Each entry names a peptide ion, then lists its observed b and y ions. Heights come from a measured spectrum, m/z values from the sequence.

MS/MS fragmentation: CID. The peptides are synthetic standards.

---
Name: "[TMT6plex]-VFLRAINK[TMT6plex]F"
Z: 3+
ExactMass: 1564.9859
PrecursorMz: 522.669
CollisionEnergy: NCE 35
x: [329.239, 373.250, 408.768, 465.310, 476.307, 489.308, 545.850, 589.391, 619.385, 637.387, 750.471, 821.508]
RelativeIntensity: [32, 89, 11, 21, 42, 11, 11, 37, 100, 100, 26, 42]
ion: ["b_1+", "b_4++", "b_5++", "b_6++", "b_2+", "y_6++", "y_7++", "b_3+", "y_8++", "y_3+", "y_4+", "y_5+"]

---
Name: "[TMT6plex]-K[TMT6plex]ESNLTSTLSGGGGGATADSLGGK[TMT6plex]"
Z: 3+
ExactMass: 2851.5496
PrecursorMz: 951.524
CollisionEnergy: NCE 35
x: [358.739, 376.276, 433.297, 459.276, 489.277, 490.319, 515.818, 553.306, 566.342, 581.817, 587.428, 603.403, 609.858, 610.328, 638.838, 660.382, 667.349, 690.435, 710.865, 716.471, 760.440, 767.407, 788.951, 803.503, 805.462, 817.462, 817.931, 845.972, 861.447, 874.483, 876.499, 902.994, 911.971, 917.546, 938.512, 977.547, 989.036, 1024.555, 1025.534, 1030.630, 1048.584, 1069.050, 1082.068, 1105.605, 1125.584, 1131.677, 1162.627, 1182.126, 1210.637, 1218.709, 1219.648, 1239.148, 1276.669, 1319.757, 1333.691, 1420.723, 1432.841, 1519.873, 1533.807, 1576.895, 1633.916, 1634.855, 1690.938, 1721.887, 1747.959, 1804.980, 1822.934]
RelativeIntensity: [8, 10, 19, 4, 12, 69, 8, 6, 19, 6, 12, 25, 19, 8, 8, 44, 6, 88, 8, 63, 42, 4, 29, 12, 60, 40, 31, 48, 10, 52, 75, 92, 23, 31, 65, 69, 52, 52, 6, 13, 27, 8, 100, 21, 33, 12, 29, 83, 44, 15, 29, 17, 27, 12, 46, 50, 21, 12, 10, 13, 12, 8, 10, 2, 8, 4, 2]
ion: ["b_2++", "y_1+", "y_2+", "b_4++", "y_8++", "y_3+", "b_5++", "y_10++", "b_6++", "y_11++", "b_1+", "y_4+", "b_7++", "y_12++", "y_13++", "b_8++", "y_14++", "y_5+", "y_15++", "b_2+", "b_10++", "y_16++", "b_11++", "b_3+", "y_6+", "b_12++", "y_17++", "b_13++", "y_18++", "b_14++", "y_7+", "b_15++", "y_19++", "b_4+", "b_16++", "y_8+", "b_17++", "b_18++", "y_21++", "b_5+", "y_9+", "y_22++", "b_19++", "y_10+", "b_20++", "b_6+", "y_11+", "b_21++", "b_22++", "b_7+", "y_12+", "b_23++", "y_13+", "b_8+", "y_14+", "y_15+", "b_9+", "b_10+", "y_16+", "b_11+", "b_12+", "y_17+", "b_13+", "y_18+", "b_14+", "b_15+", "y_19+"]

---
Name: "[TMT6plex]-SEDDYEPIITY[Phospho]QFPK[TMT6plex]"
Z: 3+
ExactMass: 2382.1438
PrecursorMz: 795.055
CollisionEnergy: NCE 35
x: [317.202, 374.731, 376.276, 446.245, 473.328, 496.246, 546.770, 561.272, 603.312, 620.397, 659.854, 676.299, 708.380, 748.456, 772.902, 839.362, 911.947, 968.405, 969.460, 991.485, 1033.982, 1065.457, 1092.533, 1178.542, 1205.617, 1291.625, 1392.673, 1415.754, 1635.703]
RelativeIntensity: [2, 1, 25, 1, 100, 4, 13, 2, 16, 28, 4, 5, 20, 15, 18, 4, 2, 27, 14, 7, 2, 2, 9, 19, 1, 27, 1, 2, 1]
ion: ["b_1+", "y_4++", "y_1+", "b_2+", "y_2+", "y_5++", "y_6++", "b_3+", "y_7++", "y_3+", "y_8++", "b_4+", "y_9++", "y_4+", "y_10++", "b_5+", "y_12++", "b_6+", "y_13++", "y_5+", "y_14++", "b_7+", "y_6+", "b_8+", "y_7+", "b_9+", "b_10+", "y_9+", "b_11+"]

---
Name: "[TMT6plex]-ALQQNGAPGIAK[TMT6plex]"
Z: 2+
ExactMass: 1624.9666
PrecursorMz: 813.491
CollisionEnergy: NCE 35
x: [301.207, 376.276, 414.291, 447.313, 542.350, 560.397, 617.418, 670.409, 714.471, 784.451, 785.508, 841.473, 842.530, 912.510, 956.573, 1009.563, 1066.584, 1084.631, 1179.668, 1212.690, 1250.705, 1325.774]
RelativeIntensity: [10, 15, 12, 18, 17, 5, 4, 14, 100, 16, 12, 16, 20, 68, 15, 1, 6, 9, 12, 8, 11, 7]
ion: ["b_1+", "y_1+", "b_2+", "y_2+", "b_3+", "y_3+", "y_4+", "b_4+", "y_5+", "b_5+", "y_6+", "b_6+", "y_7+", "b_7+", "y_8+", "b_8+", "b_9+", "y_9+", "b_10+", "y_10+", "b_11+", "y_11+"]

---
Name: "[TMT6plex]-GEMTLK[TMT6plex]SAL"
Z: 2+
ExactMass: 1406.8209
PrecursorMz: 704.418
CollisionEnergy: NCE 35
x: [287.192, 416.234, 547.275, 559.836, 561.326, 603.352, 638.870, 647.429, 648.322, 760.513, 761.406, 861.561, 992.601, 1118.664, 1121.644]
RelativeIntensity: [3, 18, 9, 35, 2, 47, 100, 49, 59, 8, 11, 12, 18, 2, 4]
ion: ["b_1+", "b_2+", "b_3+", "b_6++", "y_8++", "b_7++", "b_8++", "y_4+", "b_4+", "y_5+", "b_5+", "y_6+", "y_7+", "b_6+", "y_8+"]

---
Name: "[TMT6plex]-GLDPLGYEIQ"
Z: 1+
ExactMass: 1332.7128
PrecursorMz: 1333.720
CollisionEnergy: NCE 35
x: [400.276, 515.303, 612.355, 725.440, 782.461, 819.425, 934.452, 945.524, 1074.567, 1187.651]
RelativeIntensity: [3, 98, 2, 13, 14, 22, 2, 25, 83, 100]
ion: ["b_2+", "b_3+", "b_4+", "b_5+", "b_6+", "y_7+", "y_8+", "b_7+", "b_8+", "b_9+"]

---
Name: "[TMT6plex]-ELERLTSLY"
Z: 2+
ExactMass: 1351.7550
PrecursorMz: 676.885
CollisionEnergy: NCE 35
x: [295.165, 359.213, 379.224, 382.197, 435.766, 472.297, 486.290, 529.806, 586.348, 596.329, 601.339, 752.430, 757.441, 870.525, 881.473, 971.572, 994.557, 1058.604, 1171.688]
RelativeIntensity: [5, 17, 19, 1, 5, 13, 13, 45, 100, 12, 29, 21, 4, 2, 7, 3, 21, 4, 4]
ion: ["y_2+", "b_1+", "b_4++", "y_3+", "b_5++", "b_2+", "b_6++", "b_7++", "b_8++", "y_5+", "b_3+", "y_6+", "b_4+", "b_5+", "y_7+", "b_6+", "y_8+", "b_7+", "b_8+"]